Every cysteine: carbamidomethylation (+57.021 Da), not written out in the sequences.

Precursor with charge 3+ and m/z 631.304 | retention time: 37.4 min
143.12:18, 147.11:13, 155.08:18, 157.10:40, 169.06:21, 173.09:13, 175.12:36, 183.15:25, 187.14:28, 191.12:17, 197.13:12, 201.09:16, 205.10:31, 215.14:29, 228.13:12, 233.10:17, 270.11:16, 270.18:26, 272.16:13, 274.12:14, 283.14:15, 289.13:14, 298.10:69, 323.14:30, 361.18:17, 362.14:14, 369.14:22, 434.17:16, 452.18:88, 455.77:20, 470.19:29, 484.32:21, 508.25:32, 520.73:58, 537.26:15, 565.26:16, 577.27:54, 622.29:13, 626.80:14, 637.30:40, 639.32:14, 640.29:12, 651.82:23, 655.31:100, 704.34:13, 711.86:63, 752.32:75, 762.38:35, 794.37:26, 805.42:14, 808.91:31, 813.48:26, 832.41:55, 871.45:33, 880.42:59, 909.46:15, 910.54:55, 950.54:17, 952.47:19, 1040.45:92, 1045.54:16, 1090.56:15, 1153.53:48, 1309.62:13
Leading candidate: [-17.0265]-QGEATLGVICKDEFGER
Probability: 0.99
Modifications: cyclisation to pyroglutamate on the N-terminus
Calculated monoisotopic mass: 1890.8782 Da
Share of listed intensity explained: 66%
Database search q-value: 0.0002
Order not fixed by the main ion series: Q1-G2, G15-E16
Explained peaks: [(175.12, "y1"), (361.18, "y3"), (508.25, "y4"), (637.30, "y5"), (752.32, "y6"), (880.42, "y7"), (1040.45, "y8"), (520.73, "y8^2+"), (1153.53, "y9"), (577.27, "y9^2+"), (626.80, "y10^2+"), (1309.62, "y11"), (655.31, "y11^2+"), (711.86, "y12^2+"), (762.38, "y13^2+"), (169.06, "b2"), (298.10, "b3"), (369.14, "b4"), (470.19, "b5"), (640.29, "b7"), (452.18, "b5-H2O"), (565.26, "b6-H2O"), (622.29, "b7-H2O"), (270.11, "a3"), (155.08, "int(AT-H2O)"), (157.10, "int(GV)"), (173.09, "int(AT)"), (187.14, "int(TL-CO)"), (197.13, "int(TL-H2O)"), (201.09, "int(EA)"), (215.14, "int(TL)"), (270.18, "int(LGV)"), (272.16, "int(TLG)"), (274.12, "int(IC)"), (289.13, "int(CK)")]
Probably mixed in: SLKPTATGDIPSLEPVLR, 3+, precursor 632.03. Ions: y4 484.32, y7 813.48, b9 871.45, y8 910.54

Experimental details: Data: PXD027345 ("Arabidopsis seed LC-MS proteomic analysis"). Source organism: Arabidopsis thaliana. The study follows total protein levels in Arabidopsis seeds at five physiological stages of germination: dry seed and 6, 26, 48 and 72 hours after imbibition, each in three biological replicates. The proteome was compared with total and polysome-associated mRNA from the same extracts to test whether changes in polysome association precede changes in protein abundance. The sample: strain: Columbia-0; material: germinating seeds; genotype: wild type; extract: total protein, chloroform/methanol precipitation, tryptic digest. Enzyme: trypsin. The mass spectrometer used was Q Exactive HF, with HCD as the fragmentation method.